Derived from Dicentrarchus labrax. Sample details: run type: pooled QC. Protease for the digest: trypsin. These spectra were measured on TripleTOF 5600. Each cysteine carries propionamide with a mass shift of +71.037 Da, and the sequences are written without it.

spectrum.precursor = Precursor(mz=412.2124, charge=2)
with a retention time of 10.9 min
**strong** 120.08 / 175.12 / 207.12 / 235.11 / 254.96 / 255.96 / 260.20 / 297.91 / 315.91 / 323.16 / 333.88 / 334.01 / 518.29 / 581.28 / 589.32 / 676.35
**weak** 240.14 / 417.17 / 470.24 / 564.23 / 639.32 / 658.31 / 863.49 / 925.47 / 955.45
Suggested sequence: FSAEEIK [good, 95%]
Mods: none
Molecular formula: C37H58N8O13
Calculated monoisotopic mass: 822.4123 Da
Cleavages seen: 4 of 6
Order not fixed by the main ion series: I6-K7
Fragment assignments: 120.08 = immonium F; 235.11 = b2; 260.20 = y2; 417.17 = b4-H2O; 518.29 = y4; 564.23 = b5; 589.32 = y5; 676.35 = y6